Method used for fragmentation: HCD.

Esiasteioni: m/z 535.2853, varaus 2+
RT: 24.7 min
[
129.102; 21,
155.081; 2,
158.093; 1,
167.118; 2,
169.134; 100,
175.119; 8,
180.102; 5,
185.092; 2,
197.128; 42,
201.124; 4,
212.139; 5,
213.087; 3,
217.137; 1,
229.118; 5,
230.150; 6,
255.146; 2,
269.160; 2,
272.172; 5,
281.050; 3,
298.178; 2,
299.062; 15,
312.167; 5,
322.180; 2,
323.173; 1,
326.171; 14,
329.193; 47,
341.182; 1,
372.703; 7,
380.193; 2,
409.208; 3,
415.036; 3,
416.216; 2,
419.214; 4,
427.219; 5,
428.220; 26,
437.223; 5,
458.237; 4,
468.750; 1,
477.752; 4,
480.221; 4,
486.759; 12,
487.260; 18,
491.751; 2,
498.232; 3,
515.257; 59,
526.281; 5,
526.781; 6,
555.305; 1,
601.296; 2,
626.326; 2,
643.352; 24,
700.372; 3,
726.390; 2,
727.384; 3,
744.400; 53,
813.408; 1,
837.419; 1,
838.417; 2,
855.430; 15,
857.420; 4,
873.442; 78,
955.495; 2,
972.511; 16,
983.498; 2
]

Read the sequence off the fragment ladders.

The precursor at m/z 535.2853 with charge 2+ has a neutral mass of 1068.556 Da.

y ladder, starting at 19.018 for water plus a proton, read from the C-terminus:
y1 175.119: +156.101 = R
y2 272.172: +97.053 = P
y3 329.193: +57.021 = G
y4 458.237: +129.044 = E
y5 515.257: +57.020 = G
y6 643.352: +128.095 = K
y7 744.400: +101.048 = T
y8 873.442: +129.042 = E
y9 972.511: +99.069 = V
Gap from the last y ion to MH+: 97.05 = P

b series, reading in from the N-terminus, initial value a proton (1.007):
b2 197.128: +196.121 = a gap (could be P + V, in either order)
b3 326.171: +129.043 = E
b4 427.219: +101.048 = T

The peptide in the match is PVETKGEGPR, at 1068.556 Da by calculation.

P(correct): 99%
Ions assigned: [(169.134, "a2"), (873.442, "y8"), (515.257, "y5"), (744.400, "y7"), (329.193, "y3"), (197.128, "b2"), (428.220, "y8-18^2+"), (643.352, "y6"), (972.511, "y9"), (855.430, "y8-18"), (326.171, "b3"), (486.759, "y9^2+"), (175.119, "y1"), (372.703, "y7^2+"), (230.150, "int TK"), (526.781, "p-18^2+ iso1"), (212.139, "int TK-18"), (526.281, "p-18^2+"), (427.219, "b4"), (437.223, "y8^2+"), (229.118, "int VE"), (312.167, "y3-17"), (272.172, "y2"), (201.124, "int VE-28"), (458.237, "y4"), (477.752, "y9-18^2+"), (498.232, "y5-17"), (409.208, "b4-18"), (726.390, "y7-18"), (322.180, "y6^2+"), (416.216, "int ETKG"), (626.326, "y6-17"), (298.178, "a3"), (255.146, "y2-17"), (155.081, "int GP"), (158.093, "y1-17")]